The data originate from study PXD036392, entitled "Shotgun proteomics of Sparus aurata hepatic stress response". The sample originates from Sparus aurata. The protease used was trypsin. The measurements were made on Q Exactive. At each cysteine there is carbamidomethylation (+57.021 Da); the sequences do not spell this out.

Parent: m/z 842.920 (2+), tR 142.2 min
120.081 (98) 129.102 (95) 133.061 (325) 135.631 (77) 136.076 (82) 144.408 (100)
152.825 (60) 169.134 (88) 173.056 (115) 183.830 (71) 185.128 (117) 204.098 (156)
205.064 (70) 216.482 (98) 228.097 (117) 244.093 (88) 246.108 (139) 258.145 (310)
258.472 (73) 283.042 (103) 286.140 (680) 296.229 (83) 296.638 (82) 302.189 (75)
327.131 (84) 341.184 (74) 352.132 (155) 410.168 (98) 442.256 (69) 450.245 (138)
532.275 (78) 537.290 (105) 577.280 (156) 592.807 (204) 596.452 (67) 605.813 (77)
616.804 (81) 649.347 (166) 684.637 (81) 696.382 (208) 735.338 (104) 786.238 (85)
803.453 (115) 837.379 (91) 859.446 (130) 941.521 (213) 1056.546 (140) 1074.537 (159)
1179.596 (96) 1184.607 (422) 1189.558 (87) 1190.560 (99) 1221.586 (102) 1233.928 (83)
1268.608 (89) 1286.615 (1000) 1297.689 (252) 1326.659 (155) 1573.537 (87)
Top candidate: DGLLPDNTYFVGFAR
Estimated probability: 99%
PTMs: none
Theoretical neutral mass: 1683.8257 Da
Share of listed intensity explained: 38%
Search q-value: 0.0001
Protein: Glucose-6-phosphate 1-dehydrogenase (G6PD, A0A671XWC8)
Precursor neutral mass: 1683.825 Da
Residues whose order the peaks leave open: D1-G2, N7-T8, F10-V11, G12-R15
Peak labels: 120.081 immonium F | 136.076 immonium Y | 173.056 b2+ | 258.145 a3+ | 286.140 b3+ | 327.131 internal PDN | 450.245 y4+ | 696.382 y6+ | 859.446 y7+ | 1074.537 y9+ | 1189.558 y10+ | 1190.560 y10+ iso1 | 1268.608 y11-H2O+ | 1286.615 y11+
Likely co-fragmented peptide: VTELRGWVDQILAAN, 2+, precursor 842.96. Ions: 133.061 y1+ | 204.098 y2+ | 941.521 b8+ | 1056.546 b9+ | 1184.607 b10+ | 1297.689 b11+